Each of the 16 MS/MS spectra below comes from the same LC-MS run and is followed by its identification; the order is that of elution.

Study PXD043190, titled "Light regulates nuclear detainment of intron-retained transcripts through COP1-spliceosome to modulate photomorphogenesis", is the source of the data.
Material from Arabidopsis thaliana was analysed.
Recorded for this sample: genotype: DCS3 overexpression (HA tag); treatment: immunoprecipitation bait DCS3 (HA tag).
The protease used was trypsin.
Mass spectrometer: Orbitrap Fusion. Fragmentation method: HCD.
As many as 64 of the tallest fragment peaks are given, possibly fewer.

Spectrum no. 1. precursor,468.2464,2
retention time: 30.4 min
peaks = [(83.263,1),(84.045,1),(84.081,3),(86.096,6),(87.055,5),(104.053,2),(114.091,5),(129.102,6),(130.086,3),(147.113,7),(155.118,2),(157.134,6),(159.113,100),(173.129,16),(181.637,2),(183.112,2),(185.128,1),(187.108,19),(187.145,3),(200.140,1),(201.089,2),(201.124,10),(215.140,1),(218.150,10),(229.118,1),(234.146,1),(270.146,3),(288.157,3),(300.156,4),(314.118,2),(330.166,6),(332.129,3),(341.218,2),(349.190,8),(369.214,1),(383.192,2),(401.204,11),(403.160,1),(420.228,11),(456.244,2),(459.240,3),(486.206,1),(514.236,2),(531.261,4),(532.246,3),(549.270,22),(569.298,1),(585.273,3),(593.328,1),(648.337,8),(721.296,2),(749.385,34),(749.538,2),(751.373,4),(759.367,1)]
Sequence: SVTVEAMAK
Match confidence: 99%
Matched intensity: 80%
Fragment annotation:
147.113 y1
218.150 y2
349.190 y3
420.228 y4
549.270 y5
648.337 y6
749.385 y7
187.108 b2
288.157 b3
129.102 y1-H2O
130.086 y1-NH3
200.140 y2-H2O
201.124 y2-NH3
531.261 y5-H2O
532.246 y5-NH3
270.146 b3-H2O
369.214 b4-H2O
569.298 b6-H2O
159.113 a2
459.240 precursor-H2O++
201.089 internal-EA
229.118 internal-VE
300.156 internal-VEA
314.118 internal-EAM-H2O
330.166 internal-TVE
332.129 internal-EAM
401.204 internal-TVEA
84.045 imm. E-H2O
84.081 imm. K-NH3
104.053 imm. M

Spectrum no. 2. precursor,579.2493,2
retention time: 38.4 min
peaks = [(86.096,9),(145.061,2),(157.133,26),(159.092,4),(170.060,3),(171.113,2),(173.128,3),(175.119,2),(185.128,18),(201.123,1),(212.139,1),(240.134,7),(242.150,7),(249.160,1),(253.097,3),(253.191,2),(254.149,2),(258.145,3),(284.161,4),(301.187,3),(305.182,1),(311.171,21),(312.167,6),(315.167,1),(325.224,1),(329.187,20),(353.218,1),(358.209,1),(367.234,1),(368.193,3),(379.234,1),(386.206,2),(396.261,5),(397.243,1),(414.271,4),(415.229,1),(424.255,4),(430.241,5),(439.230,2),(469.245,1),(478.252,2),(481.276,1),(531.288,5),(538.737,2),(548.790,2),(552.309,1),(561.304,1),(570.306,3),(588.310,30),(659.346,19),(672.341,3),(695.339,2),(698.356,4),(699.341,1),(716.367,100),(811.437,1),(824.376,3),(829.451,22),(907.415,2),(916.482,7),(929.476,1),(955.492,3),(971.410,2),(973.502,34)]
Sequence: WM[+15.9949]EFQDSAK
Match confidence: 90%
Matched intensity: 3%
Fragment annotation:
305.182 y3
695.339 y6
824.376 y7
971.410 y8
201.123 y2-NH3
907.415 y8-CH4SO
159.092 imm. W
Probably mixed in: ALGSIGAGTTPGR/2 at m/z 579.32, with y1 175.119, b2 185.128, b3 242.150, y4 430.241, y5 531.288, y6 588.310, y7 659.346, y8 716.367, y9 829.451, y10 916.482, y11 973.502

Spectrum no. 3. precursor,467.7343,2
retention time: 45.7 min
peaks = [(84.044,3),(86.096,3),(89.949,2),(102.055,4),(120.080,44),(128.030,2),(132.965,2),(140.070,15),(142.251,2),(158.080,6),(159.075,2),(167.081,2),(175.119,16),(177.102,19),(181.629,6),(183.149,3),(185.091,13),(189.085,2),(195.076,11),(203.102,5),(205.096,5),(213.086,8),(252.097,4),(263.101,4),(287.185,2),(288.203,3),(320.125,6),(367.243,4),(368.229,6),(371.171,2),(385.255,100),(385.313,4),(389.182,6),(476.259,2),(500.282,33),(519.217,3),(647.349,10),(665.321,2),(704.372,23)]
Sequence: ETGFDPIR
Match confidence: 99%
Matched intensity: 77%
Fragment annotation:
175.119 y1
288.203 y2
385.255 y3
500.282 y4
647.349 y5
704.372 y6
367.243 y3-H2O
368.229 y3-NH3
213.086 b2-H2O
102.055 a1
203.102 a2
159.075 internal-TG
177.102 internal-GF-CO
205.096 internal-GF
263.101 internal-FD
320.125 internal-GFD
84.044 imm. E-H2O
86.096 imm. L/I
120.080 imm. F

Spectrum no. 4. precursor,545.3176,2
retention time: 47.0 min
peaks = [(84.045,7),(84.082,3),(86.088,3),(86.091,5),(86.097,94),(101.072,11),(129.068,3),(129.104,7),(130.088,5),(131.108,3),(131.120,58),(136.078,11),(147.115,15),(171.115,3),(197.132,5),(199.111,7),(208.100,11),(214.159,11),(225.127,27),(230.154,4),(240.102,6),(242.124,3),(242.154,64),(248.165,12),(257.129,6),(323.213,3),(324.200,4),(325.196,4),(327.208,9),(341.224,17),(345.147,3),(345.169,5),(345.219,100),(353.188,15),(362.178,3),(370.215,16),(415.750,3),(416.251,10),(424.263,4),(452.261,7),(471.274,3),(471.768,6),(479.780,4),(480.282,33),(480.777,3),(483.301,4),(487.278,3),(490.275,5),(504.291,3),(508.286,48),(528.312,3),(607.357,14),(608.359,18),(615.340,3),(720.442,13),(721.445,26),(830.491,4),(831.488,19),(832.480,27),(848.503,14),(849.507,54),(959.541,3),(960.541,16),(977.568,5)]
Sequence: LQQLVYPTK
Match confidence: 99%
Matched intensity: 61%
Fragment annotation:
147.115 y1
248.165 y2
345.219 y3
508.286 y4
607.357 y5
720.442 y6
848.503 y7
242.154 b2
370.215 b3
483.301 b4
129.104 y1-H2O
130.088 y1-NH3
230.154 y2-H2O
327.208 y3-H2O
490.275 y4-H2O
830.491 y7-H2O
415.750 y7-H2O++
959.541 y8-NH3
479.780 y8-H2O++
225.127 b2-NH3
353.188 b3-NH3
214.159 a2
171.115 internal-PT-CO
199.111 internal-PT
257.129 internal-QQ
341.224 internal-QLV
362.178 internal-YPT
504.291 internal-QLVY
84.045 imm. Q-NH3
84.082 imm. K-NH3
86.097 imm. L/I
101.072 imm. Q
136.078 imm. Y

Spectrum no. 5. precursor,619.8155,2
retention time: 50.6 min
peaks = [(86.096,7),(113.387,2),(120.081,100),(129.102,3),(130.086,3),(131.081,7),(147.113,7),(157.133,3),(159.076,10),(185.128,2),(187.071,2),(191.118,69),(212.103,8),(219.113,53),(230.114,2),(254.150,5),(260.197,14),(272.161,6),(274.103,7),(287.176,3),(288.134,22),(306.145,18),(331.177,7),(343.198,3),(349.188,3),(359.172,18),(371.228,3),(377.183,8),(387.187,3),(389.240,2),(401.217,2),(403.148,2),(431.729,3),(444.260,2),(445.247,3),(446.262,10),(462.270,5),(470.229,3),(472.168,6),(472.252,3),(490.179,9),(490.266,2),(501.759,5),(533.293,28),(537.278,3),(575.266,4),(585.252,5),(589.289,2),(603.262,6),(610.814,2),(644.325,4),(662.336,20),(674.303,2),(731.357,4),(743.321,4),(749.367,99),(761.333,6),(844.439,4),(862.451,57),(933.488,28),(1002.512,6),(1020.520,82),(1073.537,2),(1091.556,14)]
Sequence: FASALSESGEIK
Match confidence: 99%
Matched intensity: 92%
Fragment annotation:
147.113 y1
260.197 y2
389.240 y3
446.262 y4
533.293 y5
662.336 y6
749.367 y7
862.451 y8
431.729 y8++
933.488 y9
1020.520 y10
1091.556 y11
219.113 b2
306.145 b3
377.183 b4
490.266 b5
129.102 y1-H2O
130.086 y1-NH3
371.228 y3-H2O
644.325 y6-H2O
731.357 y7-H2O
844.439 y8-H2O
1002.512 y10-H2O
501.759 y10-H2O++
537.278 y11-H2O++
288.134 b3-H2O
359.172 b4-H2O
472.252 b5-H2O
191.118 a2
349.188 a4
462.270 a5
610.814 precursor-H2O++
131.081 internal-AS-CO
157.133 internal-AL-CO
159.076 internal-AS
185.128 internal-AL
187.071 internal-GE
212.103 internal-ASA-H2O
230.114 internal-ASA
254.150 internal-SAL-H2O
272.161 internal-SAL
274.103 internal-ESG
343.198 internal-ASAL
387.187 internal-SGEI
403.148 internal-ESGE
86.096 imm. L/I
120.081 imm. F

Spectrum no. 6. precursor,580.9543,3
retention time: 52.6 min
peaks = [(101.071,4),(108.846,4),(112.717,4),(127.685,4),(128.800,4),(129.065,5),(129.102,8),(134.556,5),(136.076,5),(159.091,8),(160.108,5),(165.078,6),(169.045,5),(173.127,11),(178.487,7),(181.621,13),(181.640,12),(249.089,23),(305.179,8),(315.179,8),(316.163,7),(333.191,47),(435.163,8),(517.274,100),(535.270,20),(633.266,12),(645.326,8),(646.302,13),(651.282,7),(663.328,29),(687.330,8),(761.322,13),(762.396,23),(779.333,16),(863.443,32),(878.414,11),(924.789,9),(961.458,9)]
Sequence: MPTYGTQVTVQTESAK
Match confidence: 90%
Matched intensity: 40%
Fragment annotation:
305.179 y3
535.270 y5
663.328 y6
762.396 y7
863.443 y8
651.282 b6
779.333 b7
878.414 b8
129.102 y1-H2O
645.326 y6-H2O
646.302 y6-NH3
633.266 b6-H2O
761.322 b7-H2O
101.071 imm. Q
136.076 imm. Y

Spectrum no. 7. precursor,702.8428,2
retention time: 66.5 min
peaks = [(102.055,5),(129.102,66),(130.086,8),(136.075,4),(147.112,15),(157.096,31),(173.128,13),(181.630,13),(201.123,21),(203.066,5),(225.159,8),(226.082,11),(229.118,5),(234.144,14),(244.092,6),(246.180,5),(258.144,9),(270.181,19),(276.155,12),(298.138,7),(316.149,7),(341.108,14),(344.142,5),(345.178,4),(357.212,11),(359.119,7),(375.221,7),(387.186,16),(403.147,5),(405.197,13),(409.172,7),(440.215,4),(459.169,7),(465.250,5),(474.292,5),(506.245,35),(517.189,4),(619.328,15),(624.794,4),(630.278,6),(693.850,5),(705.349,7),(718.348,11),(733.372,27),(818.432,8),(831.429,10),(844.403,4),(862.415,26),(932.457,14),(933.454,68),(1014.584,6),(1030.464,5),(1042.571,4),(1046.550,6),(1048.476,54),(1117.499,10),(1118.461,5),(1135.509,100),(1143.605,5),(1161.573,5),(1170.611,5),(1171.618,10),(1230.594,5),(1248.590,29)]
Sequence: GVLSDAENLTEEK
Match confidence: 99%
Matched intensity: 75%
Fragment annotation:
147.112 y1
276.155 y2
405.197 y3
506.245 y4
619.328 y5
733.372 y6
862.415 y7
933.454 y8
1048.476 y9
1135.509 y10
1248.590 y11
624.794 y11++
157.096 b2
270.181 b3
357.212 b4
130.086 y1-NH3
258.144 y2-H2O
387.186 y3-H2O
844.403 y7-H2O
1030.464 y9-H2O
1117.499 y10-H2O
1230.594 y11-H2O
129.102 a2
173.128 internal-LS-CO
201.123 internal-LS
203.066 internal-SD
226.082 internal-EN-H2O
244.092 internal-EN
298.138 internal-LSD-H2O
316.149 internal-LSD
403.147 internal-SDAE
102.055 imm. E

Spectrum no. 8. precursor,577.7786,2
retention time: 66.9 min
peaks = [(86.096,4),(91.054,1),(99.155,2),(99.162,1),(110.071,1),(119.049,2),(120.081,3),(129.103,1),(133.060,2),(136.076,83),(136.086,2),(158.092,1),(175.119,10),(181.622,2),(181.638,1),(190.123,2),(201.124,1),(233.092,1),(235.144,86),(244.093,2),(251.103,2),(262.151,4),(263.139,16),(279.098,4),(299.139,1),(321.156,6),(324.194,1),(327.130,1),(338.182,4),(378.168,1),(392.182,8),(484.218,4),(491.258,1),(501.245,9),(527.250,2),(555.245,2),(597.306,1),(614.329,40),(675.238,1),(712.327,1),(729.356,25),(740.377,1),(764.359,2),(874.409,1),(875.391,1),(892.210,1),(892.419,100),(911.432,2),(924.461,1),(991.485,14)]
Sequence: YVYDLYYR
Match confidence: 99%
Matched intensity: 90%
Fragment annotation:
175.119 y1
338.182 y2
501.245 y3
614.329 y4
729.356 y5
892.419 y6
991.485 y7
263.139 b2
158.092 y1-NH3
321.156 y2-NH3
484.218 y3-NH3
597.306 y4-NH3
712.327 y5-NH3
874.409 y6-H2O
875.391 y6-NH3
235.144 a2
251.103 internal-YD-CO
279.098 internal-YD
378.168 internal-VYD
392.182 internal-YDL
555.245 internal-YDLY
86.096 imm. L/I
136.076 imm. Y

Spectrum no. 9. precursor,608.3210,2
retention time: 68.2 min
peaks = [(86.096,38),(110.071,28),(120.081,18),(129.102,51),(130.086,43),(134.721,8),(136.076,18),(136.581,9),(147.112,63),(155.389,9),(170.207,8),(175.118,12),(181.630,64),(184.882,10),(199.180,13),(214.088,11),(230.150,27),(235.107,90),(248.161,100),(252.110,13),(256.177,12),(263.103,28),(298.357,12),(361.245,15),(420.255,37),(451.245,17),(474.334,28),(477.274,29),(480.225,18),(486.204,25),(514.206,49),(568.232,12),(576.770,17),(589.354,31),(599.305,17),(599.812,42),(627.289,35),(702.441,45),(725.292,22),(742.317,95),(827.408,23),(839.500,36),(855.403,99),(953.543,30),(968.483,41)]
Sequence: DFNHIDILTK
Match confidence: 99%
Matched intensity: 80%
Fragment annotation:
147.112 y1
248.161 y2
361.245 y3
474.334 y4
589.354 y5
702.441 y6
839.500 y7
420.255 y7++
953.543 y8
477.274 y8++
263.103 b2
514.206 b4
627.289 b5
742.317 b6
855.403 b7
968.483 b8
129.102 y1-H2O
130.086 y1-NH3
230.150 y2-H2O
725.292 b6-NH3
235.107 a2
827.408 a7
599.812 precursor-NH3++
252.110 internal-NH
86.096 imm. L/I
110.071 imm. H
120.081 imm. F

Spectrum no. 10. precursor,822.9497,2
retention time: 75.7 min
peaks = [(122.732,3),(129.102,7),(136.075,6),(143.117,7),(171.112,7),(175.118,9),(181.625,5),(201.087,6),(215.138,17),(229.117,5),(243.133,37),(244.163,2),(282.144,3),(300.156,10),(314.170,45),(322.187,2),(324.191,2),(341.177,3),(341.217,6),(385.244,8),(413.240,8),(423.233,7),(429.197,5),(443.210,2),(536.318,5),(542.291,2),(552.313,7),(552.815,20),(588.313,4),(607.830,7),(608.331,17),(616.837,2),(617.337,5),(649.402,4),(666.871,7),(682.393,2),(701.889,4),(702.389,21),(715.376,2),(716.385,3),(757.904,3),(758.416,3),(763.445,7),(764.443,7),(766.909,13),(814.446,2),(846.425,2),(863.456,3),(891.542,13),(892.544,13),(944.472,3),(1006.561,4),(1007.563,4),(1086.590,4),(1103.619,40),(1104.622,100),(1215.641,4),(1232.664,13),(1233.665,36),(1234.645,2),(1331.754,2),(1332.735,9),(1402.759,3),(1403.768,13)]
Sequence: IEAVEPDKNLITFR
Match confidence: 99%
Matched intensity: 51%
Fragment annotation:
175.118 y1
322.187 y2
423.233 y3
536.318 y4
649.402 y5
763.445 y6
891.542 y7
1006.561 y8
1103.619 y9
552.313 y9++
1232.664 y10
616.837 y10++
1402.759 y12
701.889 y12++
243.133 b2
314.170 b3
413.240 b4
1086.590 y9-NH3
1215.641 y10-NH3
607.830 y10-H2O++
757.904 y13-NH3++
215.138 a2
385.244 a4
814.446 precursor-NH3++
143.117 internal-AV-CO
171.112 internal-AV
201.087 internal-EA
229.117 internal-VE
282.144 internal-EAV-H2O
300.156 internal-EAV
341.217 internal-NLI
429.197 internal-EAVE
892.544 y7 M+1
1007.563 y8 M+1

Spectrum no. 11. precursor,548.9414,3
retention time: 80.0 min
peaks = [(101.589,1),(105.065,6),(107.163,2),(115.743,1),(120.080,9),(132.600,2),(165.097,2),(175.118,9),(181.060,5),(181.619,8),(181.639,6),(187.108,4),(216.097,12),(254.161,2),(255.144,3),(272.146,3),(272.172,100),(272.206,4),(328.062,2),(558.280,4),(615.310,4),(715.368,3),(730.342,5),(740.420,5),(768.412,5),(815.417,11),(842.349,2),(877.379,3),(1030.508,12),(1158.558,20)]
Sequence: SQWRPLFDVEDPR
Match confidence: 99%
Matched intensity: 68%
Fragment annotation:
175.118 y1
272.172 y2
615.310 y5
730.342 y6
715.368 y11++
216.097 b2
558.280 b4
768.412 b6
1030.508 b8
254.161 y2-H2O
255.144 y2-NH3
740.420 a6
120.080 imm. F

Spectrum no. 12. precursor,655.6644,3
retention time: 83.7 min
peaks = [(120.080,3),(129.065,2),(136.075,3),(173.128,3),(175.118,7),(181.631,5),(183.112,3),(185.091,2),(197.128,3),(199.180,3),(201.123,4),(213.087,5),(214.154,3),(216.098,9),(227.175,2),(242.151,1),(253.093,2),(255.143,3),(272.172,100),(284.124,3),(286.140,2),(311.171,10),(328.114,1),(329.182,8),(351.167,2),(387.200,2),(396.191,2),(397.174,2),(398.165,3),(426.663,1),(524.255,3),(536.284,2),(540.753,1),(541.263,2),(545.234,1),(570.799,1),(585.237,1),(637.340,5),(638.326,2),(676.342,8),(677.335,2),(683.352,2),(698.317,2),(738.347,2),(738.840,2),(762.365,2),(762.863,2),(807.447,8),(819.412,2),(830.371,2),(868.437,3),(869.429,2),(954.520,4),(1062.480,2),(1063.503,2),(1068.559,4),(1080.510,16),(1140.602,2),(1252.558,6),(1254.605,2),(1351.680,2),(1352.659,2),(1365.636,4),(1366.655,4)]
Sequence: LSQIGDPDANFGLLHDPR
Match confidence: 99%
Matched intensity: 72%
Fragment annotation:
175.118 y1
272.172 y2
387.200 y3
524.255 y4
637.340 y5
807.447 y7
954.520 y8
1068.559 y9
1254.605 y11
1351.680 y12
676.342 y12++
762.365 y14++
201.123 b2
329.182 b3
255.143 y2-NH3
183.112 b2-H2O
311.171 b3-H2O
173.128 a2
185.091 internal-DP-CO
199.180 internal-LL-CO
213.087 internal-DP
214.154 internal-QI-CO
216.098 internal-SQ
227.175 internal-LL
242.151 internal-QI
253.093 internal-HD
284.124 internal-PDA
286.140 internal-IGD
328.114 internal-DPD
398.165 internal-PDAN
545.234 internal-PDANF
120.080 imm. F
762.863 y14++ M+1

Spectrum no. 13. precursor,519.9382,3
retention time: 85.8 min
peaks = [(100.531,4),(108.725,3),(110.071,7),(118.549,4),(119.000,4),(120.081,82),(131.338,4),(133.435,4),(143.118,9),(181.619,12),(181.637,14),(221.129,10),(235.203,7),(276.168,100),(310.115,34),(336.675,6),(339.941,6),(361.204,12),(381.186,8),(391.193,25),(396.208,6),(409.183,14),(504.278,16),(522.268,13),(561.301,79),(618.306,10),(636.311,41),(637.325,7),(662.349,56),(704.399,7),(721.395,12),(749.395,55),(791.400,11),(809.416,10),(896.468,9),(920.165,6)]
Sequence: GDHVLGGLFTGIDTR
Match confidence: 99%
Matched intensity: 83%
Fragment annotation:
276.168 y2
391.193 y3
504.278 y4
561.301 y5
662.349 y6
809.416 y7
310.115 b3
409.183 b4
522.268 b5
636.311 b7
749.395 b8
896.468 b9
791.400 y7-H2O
396.208 y7-H2O++
618.306 b7-H2O
381.186 a4
721.395 a8
110.071 imm. H
120.081 imm. F

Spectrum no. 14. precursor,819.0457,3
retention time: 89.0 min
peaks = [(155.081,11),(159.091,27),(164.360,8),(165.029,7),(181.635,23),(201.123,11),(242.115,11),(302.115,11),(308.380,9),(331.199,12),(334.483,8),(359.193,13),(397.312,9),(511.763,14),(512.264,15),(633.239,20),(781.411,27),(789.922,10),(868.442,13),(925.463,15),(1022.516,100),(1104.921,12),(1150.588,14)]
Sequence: LSGTPGMTMDWQGAPGSPSSYTVK
Match confidence: 90%
Matched intensity: 75%
Fragment annotation:
781.411 y7
868.442 y8
925.463 y9
1022.516 y10
511.763 y10++
201.123 b2
359.193 b4
331.199 a4
155.081 internal-PG
242.115 internal-PGS
302.115 internal-DW
633.239 internal-PGMTMD
159.091 imm. W
512.264 y10++ M+1

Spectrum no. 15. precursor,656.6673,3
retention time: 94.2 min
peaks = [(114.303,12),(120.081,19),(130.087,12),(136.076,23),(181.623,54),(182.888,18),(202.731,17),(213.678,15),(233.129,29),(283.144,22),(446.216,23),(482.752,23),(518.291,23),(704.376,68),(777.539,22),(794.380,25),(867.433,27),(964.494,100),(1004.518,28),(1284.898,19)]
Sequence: FYEKEPPIPYWLETR
Match confidence: 90%
Matched intensity: 66%
Fragment annotation:
518.291 y4
704.376 y5
867.433 y6
964.494 y7
482.752 y7++
794.380 b6
446.216 b7++
1004.518 b8
283.144 a2
120.081 imm. F
136.076 imm. Y

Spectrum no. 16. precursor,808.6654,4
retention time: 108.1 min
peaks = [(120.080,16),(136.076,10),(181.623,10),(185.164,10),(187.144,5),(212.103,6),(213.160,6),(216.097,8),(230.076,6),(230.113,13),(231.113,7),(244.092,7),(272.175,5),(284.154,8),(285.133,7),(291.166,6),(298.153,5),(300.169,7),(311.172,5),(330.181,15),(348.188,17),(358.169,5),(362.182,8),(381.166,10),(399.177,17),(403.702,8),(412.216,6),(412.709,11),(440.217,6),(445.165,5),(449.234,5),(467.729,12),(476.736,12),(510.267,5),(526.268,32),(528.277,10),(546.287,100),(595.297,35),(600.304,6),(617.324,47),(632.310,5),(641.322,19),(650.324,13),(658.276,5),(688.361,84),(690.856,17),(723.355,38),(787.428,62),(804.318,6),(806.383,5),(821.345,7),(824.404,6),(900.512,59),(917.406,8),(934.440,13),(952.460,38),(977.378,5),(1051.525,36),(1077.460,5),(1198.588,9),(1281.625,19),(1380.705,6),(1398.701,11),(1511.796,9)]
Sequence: HFNPVQTQVFTVLYNTNDNVLVAAPTGSGK
Match confidence: 99%
Matched intensity: 85%
Fragment annotation:
291.166 y3
348.188 y4
449.234 y5
546.287 y6
617.324 y7
688.361 y8
787.428 y9
900.512 y10
285.133 b2
399.177 b3
595.297 b5
298.153 b5++
723.355 b6
362.182 b6++
824.404 b7
412.709 b7++
952.460 b8
476.736 b8++
1051.525 b9
526.268 b9++
1198.588 b10
650.324 b11++
1398.701 b12
1511.796 b13
528.277 y6-H2O
381.166 b3-H2O
403.702 b7-H2O++
467.729 b8-H2O++
1281.625 b11-H2O
641.322 b11-H2O++
1380.705 b12-H2O
690.856 b12-H2O++
185.164 internal-VL-CO
212.103 internal-NP
213.160 internal-VL
216.097 internal-NT
230.076 internal-ND
230.113 internal-QT
311.172 internal-NPV
358.169 internal-QTQ
445.165 internal-NTND
120.080 imm. F
136.076 imm. Y